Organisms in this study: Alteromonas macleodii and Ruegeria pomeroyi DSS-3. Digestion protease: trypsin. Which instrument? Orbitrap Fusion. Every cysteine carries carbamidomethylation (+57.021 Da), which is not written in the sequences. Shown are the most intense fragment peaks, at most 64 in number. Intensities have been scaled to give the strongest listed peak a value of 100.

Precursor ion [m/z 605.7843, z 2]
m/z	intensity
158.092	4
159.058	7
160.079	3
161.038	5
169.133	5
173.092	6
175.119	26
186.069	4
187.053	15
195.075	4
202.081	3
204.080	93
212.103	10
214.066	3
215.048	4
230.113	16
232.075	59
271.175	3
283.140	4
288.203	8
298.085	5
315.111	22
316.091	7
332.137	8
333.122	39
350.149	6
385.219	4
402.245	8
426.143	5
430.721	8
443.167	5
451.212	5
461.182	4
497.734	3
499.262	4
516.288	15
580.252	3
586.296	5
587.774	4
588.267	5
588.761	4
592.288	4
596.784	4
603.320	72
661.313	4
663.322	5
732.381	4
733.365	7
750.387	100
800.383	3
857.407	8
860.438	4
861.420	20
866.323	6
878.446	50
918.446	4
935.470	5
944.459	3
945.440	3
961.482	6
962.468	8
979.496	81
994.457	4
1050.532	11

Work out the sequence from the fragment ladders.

The precursor ion at m/z 605.7843 carries charge 2+, so its neutral mass is 1209.554 Da.

y fragments, read from the C-terminus, starting with one water and one proton (19.018):
y1 175.119: +156.101 = R
y2 288.203: +113.084 = L/I
y3 402.245: +114.042 = N
y4 516.288: +114.043 = N
y5 603.320: +87.032 = S
y6 750.387: +147.067 = F
y7 878.446: +128.059 = Q
y8 979.496: +101.050 = T
y9 1050.532: +71.036 = A
MH+ exceeds the last y ion by 160.03, corresponding to C(+57.02)

Beginning at a proton (1.007), read the b ions from the N-terminus:
b2 232.075: +231.068 = maybe A + C(+57.02); order not shown
b3 333.122: +101.047 = T
b4 461.182: +128.060 = Q

This spectrum was matched to CATQFSNNIR, which has a computed mass of 1209.556 Da. Caveat: nothing in these steps tells L from I.

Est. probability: 0.99
Interpreted peaks:
750.39 → y6
204.08 → a2
979.50 → y8
603.32 → y5
232.08 → b2
878.45 → y7
333.12 → b3
175.12 → y1
315.11 → b3-H2O
861.42 → y7-NH3
230.11 → TQ internal
516.29 → y4
1050.53 → y9
212.10 → TQ-H2O internal
962.47 → y8-NH3
288.20 → y2
402.25 → y3
430.72 → y7-H2O²⁺
733.37 → y6-NH3
961.48 → y8-H2O
173.09 → AT internal
443.17 → b4-H2O
586.30 → y5-NH3
860.44 → y7-H2O
158.09 → y1-NH3
732.38 → y6-H2O
596.78 → precursor-H2O²⁺
385.22 → y3-NH3
499.26 → y4-NH3
461.18 → b4
202.08 → SN internal
271.18 → y2-NH3
214.07 → b2-H2O